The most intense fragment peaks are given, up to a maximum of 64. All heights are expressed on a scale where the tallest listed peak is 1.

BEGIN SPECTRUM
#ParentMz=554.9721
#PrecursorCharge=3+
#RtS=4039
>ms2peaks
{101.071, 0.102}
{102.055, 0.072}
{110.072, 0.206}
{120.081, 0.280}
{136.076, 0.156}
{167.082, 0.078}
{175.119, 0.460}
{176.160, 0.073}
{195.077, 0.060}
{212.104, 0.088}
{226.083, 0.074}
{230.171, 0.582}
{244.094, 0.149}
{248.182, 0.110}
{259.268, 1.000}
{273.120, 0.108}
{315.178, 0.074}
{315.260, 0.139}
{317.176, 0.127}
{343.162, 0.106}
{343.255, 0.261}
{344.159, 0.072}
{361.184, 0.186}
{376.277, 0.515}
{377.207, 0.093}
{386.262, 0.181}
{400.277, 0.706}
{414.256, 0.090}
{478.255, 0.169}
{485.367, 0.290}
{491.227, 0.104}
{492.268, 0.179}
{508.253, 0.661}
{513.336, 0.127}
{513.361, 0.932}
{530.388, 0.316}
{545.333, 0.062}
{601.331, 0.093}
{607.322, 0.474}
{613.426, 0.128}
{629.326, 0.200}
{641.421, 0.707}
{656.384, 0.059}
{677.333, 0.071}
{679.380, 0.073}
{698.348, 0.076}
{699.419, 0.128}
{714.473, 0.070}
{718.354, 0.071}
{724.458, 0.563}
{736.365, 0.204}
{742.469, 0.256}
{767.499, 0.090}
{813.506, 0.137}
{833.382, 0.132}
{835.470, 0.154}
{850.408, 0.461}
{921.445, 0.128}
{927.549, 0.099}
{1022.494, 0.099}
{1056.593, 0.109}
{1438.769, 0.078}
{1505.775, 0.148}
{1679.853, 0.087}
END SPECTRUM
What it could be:
- (+229.16)-IGLQTANEVFADR [firm, 99%]
Modifications: a TMT 6/10/11-plex tag on the N-terminus; Molecular formula: C70[13C]4H120N19[15N]O23; Calculated monoisotopic mass: 1661.8940 Da; Mass error: +0.3 ppm; Explained intensity: 64%; Cleavages seen: 11 of 12; Protein: 5-oxoprolinase subunit A (pxpA, P42963); Protein positions: 157-169; Taxon: Bacillus subtilis; Residues whose order the peaks leave open: A11-D12
Peak assignments:
| m/z | ion |
|---|---|
| 513.361 | b3 |
| 641.421 | b4 |
| 400.277 | b2 |
| 508.253 | y4 |
| 230.171 | whole tag |
| 724.458 | b5-H2O |
| 607.322 | y5 |
| 850.408 | y7 |
| 175.119 | y1 |
| 485.367 | a3 |
| 120.081 | imm. F |
| 343.255 | b1 |
| 742.469 | b5 |
| 736.365 | y6 |
| 361.184 | y3 |
| 244.094 | NE internal |
| 315.260 | a1 |
| 813.506 | b6 |
| 833.382 | y7-NH3 |
| 613.426 | a4 |
| 921.445 | y8 |
| 1056.593 | b8 |
| 273.120 | y2-NH3 |
| 343.162 | NEV internal |
| 491.227 | y4-NH3 |
| 101.071 | imm. Q |
| 927.549 | b7 |
| 1022.494 | y9 |
| 226.083 | NE-H2O internal |
| 102.055 | imm. E |
| 344.159 | y3-NH3 |
| 718.354 | y6-H2O |
| 714.473 | a5 |

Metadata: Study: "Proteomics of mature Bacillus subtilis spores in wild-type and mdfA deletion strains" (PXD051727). The origin of the sample is Bacillus subtilis PY79. Sample details: strain: PY79; material: mature spores; extract: high pH reversed-phase peptide fraction; fraction: 4. The proteins had been digested by trypsin. The peptides were measured on Orbitrap Fusion.